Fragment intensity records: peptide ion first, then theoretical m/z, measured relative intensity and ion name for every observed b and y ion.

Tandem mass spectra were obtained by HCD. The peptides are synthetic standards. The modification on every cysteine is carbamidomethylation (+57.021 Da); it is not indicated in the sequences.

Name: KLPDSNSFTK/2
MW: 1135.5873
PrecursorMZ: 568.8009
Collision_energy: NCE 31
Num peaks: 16
147.113 25 y1
242.186 118 b2
248.160 22 y2
395.229 16 y3
448.211 297 y8^2+
454.266 7 b4
482.261 20 y4
504.753 28 y9^2+
596.304 10 y5
683.336 97 y6
742.373 6 b7
798.363 63 y7
889.441 7 b8
895.416 999 y8
990.489 20 b9
1008.500 98 y9

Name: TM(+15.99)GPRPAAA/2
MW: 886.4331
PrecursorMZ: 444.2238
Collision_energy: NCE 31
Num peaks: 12
161.092 57 y2
249.090 96 b2
280.136 10 b5^2+
329.182 53 y4
364.181 29 b7^2+
485.283 18 y5
559.266 40 b5
582.336 133 y6
639.357 999 y7
727.356 47 b7
786.393 60 y8
798.393 25 b8

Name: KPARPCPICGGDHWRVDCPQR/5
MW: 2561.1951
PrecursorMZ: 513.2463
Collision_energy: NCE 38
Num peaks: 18
175.119 436 y1
400.230 250 y3
418.537 118 y9^3+
460.760 40 b8^2+
465.732 69 y7^2+
548.237 44 y13^3+
558.772 316 y8^2+
560.261 883 y4
618.283 102 y15^3+
627.301 820 y9^2+
675.288 75 y5
713.326 129 y11^2+
741.836 657 y12^2+
774.356 127 y6
779.690 187 y19^3+
821.852 999 y13^2+
878.394 150 y14^2+
926.920 67 y15^2+

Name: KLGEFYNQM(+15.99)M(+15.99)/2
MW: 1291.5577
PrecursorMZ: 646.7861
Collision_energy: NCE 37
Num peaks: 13
166.053 999 y1
242.186 123 b2
299.208 71 b3
313.089 631 y2
426.716 36 b7^2+
428.250 166 b4
441.147 54 y3
490.745 32 b8^2+
555.190 34 y4
575.319 372 b5
738.382 348 b6
852.425 260 b7
980.484 168 b8